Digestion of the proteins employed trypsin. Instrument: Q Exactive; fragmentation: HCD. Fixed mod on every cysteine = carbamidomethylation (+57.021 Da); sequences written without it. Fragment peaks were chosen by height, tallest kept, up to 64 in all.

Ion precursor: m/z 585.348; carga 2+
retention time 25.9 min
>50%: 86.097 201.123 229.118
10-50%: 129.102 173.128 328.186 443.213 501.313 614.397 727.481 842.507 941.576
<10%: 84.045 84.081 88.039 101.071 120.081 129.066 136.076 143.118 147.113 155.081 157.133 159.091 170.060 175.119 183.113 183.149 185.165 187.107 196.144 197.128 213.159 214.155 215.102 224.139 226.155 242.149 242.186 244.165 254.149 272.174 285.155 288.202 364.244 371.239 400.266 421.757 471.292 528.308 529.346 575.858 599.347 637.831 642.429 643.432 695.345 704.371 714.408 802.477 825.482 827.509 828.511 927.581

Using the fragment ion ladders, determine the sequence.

The neutral mass of the precursor (m/z 585.348, 2+) is 1168.681 Da.

y series, C-terminal end first, starting from the mass of water plus a proton (19.018):
y1 147.113: +128.095 = K
y2 244.165: +97.052 = P
y3 400.266: +156.101 = R
y4 501.313: +101.047 = T
y5 614.397: +113.084 = L/I
y6 727.481: +113.084 = L/I
y7 842.507: +115.026 = D
y8 941.576: +99.069 = V
The whole peptide (MH+) lies 228.11 above the last y ion, matching a gap, perhaps D + L/I, or E + V, or M + P

In the b series, reading runs from the N-terminus and begins at a proton (1.007):
b2 229.118: +228.111 = a gap, perhaps D + L/I, or E + V, or M + P
b3 328.186: +99.068 = V
b4 443.213: +115.027 = D

These singly charged ions give only part of the sequence: <228.111>VDLLTRPK. Mass does not tell L from I, so L stands for either.

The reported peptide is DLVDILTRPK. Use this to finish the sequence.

DL accounts for the 228.111 gap (calc. 228.111).
Peptide mass: 1168.682 Da (calculated).

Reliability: confident, 99%
Marked peaks:
147.113  y1
244.165  y2
400.266  y3
501.313  y4
614.397  y5
727.481  y6
364.244  y6++
842.507  y7
421.757  y7++
941.576  y8
471.292  y8++
229.118  b2
328.186  b3
443.213  b4
129.102  y1-H2O
226.155  y2-H2O
825.482  y7-NH3
88.039  a1
201.123  a2
185.165  internal LV-CO
187.107  internal VD-CO
213.159  internal LV
215.102  internal VD
371.239  internal LTR
84.081  imm. K-NH3
86.097  imm. L/I